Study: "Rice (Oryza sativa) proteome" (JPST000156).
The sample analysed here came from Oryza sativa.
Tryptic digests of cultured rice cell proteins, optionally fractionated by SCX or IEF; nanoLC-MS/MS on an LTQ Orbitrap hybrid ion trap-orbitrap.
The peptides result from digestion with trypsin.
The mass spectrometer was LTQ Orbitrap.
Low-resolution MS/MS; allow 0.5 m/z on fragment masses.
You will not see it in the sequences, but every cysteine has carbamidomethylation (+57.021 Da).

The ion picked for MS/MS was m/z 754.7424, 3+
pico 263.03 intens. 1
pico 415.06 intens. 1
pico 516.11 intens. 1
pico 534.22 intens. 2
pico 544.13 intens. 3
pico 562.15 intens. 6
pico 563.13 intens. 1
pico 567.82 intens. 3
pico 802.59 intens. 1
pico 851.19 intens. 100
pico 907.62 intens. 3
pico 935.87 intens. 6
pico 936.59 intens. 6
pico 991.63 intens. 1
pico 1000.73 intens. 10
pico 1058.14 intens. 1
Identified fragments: y15²⁺ 851.19, y15³⁺ 567.82, y16²⁺ 907.62, y17²⁺ 935.87, y18²⁺ 1000.73, b2 263.03, b5 562.15, b5-H2O 544.13, b5 M+1 563.13
First choice: FDEGLPPILTALEVLDHNIR [90%]
PTMs: none
Elemental formula: C103H164N26O31
Mass error: -0.1 ppm
Intensity explained: 91%
Backbone bonds with an ion: 4 of 19
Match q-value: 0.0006
Measured neutral mass: 2261.205 Da
Order taken from the database: F1-D2, P6-R20